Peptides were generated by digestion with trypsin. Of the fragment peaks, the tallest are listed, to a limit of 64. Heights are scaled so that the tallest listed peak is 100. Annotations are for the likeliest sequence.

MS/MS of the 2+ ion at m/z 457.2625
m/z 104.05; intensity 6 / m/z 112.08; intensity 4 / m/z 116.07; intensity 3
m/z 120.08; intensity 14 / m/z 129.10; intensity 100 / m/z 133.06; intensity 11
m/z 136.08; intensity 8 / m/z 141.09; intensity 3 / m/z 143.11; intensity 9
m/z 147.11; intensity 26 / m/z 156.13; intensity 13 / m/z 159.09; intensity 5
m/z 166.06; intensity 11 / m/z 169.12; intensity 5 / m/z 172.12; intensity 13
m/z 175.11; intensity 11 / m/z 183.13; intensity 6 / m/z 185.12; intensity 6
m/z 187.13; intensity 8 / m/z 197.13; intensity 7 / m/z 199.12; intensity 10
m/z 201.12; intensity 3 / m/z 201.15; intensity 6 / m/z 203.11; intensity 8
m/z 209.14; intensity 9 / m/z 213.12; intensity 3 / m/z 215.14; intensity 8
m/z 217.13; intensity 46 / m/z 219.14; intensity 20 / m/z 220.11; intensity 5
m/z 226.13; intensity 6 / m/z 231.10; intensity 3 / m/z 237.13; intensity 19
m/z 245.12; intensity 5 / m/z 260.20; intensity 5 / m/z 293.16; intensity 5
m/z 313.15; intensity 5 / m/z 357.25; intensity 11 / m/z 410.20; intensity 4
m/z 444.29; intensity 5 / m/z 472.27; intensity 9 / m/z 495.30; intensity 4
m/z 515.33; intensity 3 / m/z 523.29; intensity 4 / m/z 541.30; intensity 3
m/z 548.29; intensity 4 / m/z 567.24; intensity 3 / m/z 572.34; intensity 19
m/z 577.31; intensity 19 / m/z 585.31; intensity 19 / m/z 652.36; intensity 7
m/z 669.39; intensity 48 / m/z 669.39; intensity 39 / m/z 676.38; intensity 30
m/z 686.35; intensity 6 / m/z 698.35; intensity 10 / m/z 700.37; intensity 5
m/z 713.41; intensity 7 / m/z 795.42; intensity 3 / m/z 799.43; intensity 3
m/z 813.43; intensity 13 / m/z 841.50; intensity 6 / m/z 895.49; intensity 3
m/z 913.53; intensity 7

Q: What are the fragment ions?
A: 147.11 = y1, 260.20 = y2, 357.25 = y3, 444.29 = y4, 572.34 = y6, 669.39 = y7, 129.10 = y1-H2O, 652.36 = y7-NH3, 104.05 = imm M

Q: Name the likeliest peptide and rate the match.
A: MIPGASPLK (confidence 0.99)

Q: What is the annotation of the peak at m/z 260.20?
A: m/z 260.20: y2, the last 2 residues (LK), charge 1+.

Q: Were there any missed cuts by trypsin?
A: No, none.